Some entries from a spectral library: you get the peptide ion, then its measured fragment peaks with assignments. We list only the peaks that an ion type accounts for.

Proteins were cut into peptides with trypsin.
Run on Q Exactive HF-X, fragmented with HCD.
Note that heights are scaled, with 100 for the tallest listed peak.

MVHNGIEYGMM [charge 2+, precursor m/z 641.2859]
{102.057, 10} [E immonium],
{104.055, 100} [M immonium],
{110.073, 22} [H immonium],
{136.078, 63} [Y immonium],
{150.060, 86} [y1],
{281.102, 26} [y2],
{285.160, 6} [internal NGI],
{368.179, 16} [b3],
{422.221, 6} [internal HNGI],
{482.223, 10} [b4],
{539.245, 21} [b5],
{624.332, 13} [a6],
{635.299, 6} [b6-NH3],
{652.330, 24} [b6],
{781.376, 33} [b7],
{944.442, 10} [b8],
{973.473, 6} [a9],
{984.437, 6} [b9-NH3],
{1001.464, 55} [b9],
{1132.503, 10} [b10]
Match probability: 99%